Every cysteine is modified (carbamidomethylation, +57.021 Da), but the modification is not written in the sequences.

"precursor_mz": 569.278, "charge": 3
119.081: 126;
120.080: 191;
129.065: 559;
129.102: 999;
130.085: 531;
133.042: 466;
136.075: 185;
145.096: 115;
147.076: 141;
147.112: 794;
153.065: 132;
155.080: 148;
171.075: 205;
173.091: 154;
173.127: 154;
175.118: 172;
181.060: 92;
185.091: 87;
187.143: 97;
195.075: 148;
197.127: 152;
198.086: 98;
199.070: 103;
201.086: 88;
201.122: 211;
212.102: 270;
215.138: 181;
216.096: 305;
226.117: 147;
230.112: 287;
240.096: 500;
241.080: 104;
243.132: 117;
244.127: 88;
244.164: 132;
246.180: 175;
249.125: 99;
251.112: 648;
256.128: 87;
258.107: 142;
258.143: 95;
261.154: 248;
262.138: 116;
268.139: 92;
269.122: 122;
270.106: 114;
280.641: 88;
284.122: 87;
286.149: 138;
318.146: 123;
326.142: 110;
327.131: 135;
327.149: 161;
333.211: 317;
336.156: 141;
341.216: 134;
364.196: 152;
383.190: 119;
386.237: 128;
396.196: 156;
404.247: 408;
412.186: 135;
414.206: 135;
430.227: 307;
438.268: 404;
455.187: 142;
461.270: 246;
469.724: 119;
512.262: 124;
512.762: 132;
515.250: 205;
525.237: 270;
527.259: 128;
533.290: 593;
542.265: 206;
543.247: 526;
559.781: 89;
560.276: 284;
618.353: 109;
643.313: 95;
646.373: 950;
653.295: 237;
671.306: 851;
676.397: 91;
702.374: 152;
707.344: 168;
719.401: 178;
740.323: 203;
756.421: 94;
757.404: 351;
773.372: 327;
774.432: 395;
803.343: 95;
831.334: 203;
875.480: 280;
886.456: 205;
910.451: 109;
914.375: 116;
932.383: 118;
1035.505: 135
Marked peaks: y(1) (147.112) | y(2) (246.180) | y(3) (333.211) | y(4) (404.247) | y(5) (533.290) | y(6) (646.373) | y(7) (774.432) | y(8) (875.480) | y(9) (1035.505) | b(2) (286.149) | b(3) (414.206) | b(4) (543.247) | b(5) (671.306) | b(5)++ (336.156) | b(6) (831.334) | b(7) (932.383) | y(1)-H2O (129.102) | y(1)-NH3 (130.085) | y(4)-H2O (386.237) | y(5)-H2O++ (258.143) | y(7)-H2O (756.421) | y(7)-NH3 (757.404) | b(2)-H2O (268.139) | b(2)-NH3 (269.122) | b(3)-H2O (396.196) | b(4)-H2O (525.237) | b(5)-H2O (653.295) | b(5)-H2O++ (327.149) | b(7)-H2O (914.375) | a(4) (515.250) | a(5) (643.313) | a(6) (803.343) | int. RQEQ (542.265) | immonium C(cam) (133.042)
Interpretation: ERQEQCTQLEASVK [very high, 99%]
Modified residues: only the fixed ones
Elemental formula: C68H116N22O27S
Calculated mass: 1704.8101 Da
Matched intensity: 48%
Bonds covered: 12 of 13
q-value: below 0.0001
Species: Sparus aurata
Neutral mass: 1704.812 Da

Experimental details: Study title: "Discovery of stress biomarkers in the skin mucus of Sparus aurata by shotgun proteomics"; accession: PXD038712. Origin (species): Sparus aurata. Digestion protease: trypsin. These spectra were measured on Q Exactive.